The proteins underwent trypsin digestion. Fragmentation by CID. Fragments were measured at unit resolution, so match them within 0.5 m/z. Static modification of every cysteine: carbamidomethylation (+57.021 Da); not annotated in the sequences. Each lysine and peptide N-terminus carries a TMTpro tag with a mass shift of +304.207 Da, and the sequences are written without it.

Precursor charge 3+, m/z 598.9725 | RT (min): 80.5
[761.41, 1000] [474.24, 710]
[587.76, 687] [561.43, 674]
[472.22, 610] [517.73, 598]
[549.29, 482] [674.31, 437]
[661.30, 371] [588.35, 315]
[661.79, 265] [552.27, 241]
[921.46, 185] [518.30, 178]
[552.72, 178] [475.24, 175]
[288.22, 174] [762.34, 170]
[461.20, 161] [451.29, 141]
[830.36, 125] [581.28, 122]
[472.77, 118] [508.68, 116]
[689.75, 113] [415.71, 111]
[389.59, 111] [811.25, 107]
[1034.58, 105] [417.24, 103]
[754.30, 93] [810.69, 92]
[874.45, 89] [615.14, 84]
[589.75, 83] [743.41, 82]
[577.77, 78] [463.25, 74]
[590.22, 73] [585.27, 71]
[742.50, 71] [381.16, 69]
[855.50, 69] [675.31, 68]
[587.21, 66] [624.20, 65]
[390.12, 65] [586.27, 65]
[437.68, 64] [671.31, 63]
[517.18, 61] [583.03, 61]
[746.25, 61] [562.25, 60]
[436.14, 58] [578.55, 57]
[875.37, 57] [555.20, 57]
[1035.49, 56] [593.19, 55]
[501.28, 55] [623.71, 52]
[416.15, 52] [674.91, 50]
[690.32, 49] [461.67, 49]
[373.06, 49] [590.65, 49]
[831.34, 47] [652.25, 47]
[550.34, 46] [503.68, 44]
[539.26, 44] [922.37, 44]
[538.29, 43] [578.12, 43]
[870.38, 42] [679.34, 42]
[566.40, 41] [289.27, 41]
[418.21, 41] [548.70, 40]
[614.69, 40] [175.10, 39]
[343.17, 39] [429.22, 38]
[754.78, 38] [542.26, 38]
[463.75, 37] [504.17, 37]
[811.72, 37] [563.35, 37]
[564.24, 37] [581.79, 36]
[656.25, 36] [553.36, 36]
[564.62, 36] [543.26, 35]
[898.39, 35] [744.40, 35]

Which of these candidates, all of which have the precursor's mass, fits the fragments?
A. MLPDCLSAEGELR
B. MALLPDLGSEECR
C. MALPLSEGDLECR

A: MLPDCLSAEGELR. How many b and y ions match? 15 for A, 6 for B and 8 for C.

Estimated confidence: secure
Peak assignments: 175.10 -> y1, 288.22 -> y2, 417.24 -> y3, 418.21 -> y3 M+1, 437.68 -> y8(2+), 461.20 -> b5(2+), 474.24 -> y4, 475.24 -> y4 M+1, 508.68 -> b6-H2O(2+) or y9-H2O(2+), 517.73 -> y9(2+) or b6(2+), 549.29 -> b2, 550.34 -> b2 M+1, 552.27 -> b7-H2O(2+), 561.43 -> b7(2+), 585.27 -> y5-H2O, 587.76 -> b8-H2O(2+), 661.30 -> b9(2+), 674.31 -> y6, 689.75 -> b10(2+), 743.41 -> b4-H2O or y7-H2O, 754.30 -> b11(2+), 761.41 -> y7 or b4, 811.25 -> b12(2+), 874.45 -> y8, 875.37 -> y8 M+1, 921.46 -> b5, 922.37 -> b5 M+1, 1034.58 -> b6 or y9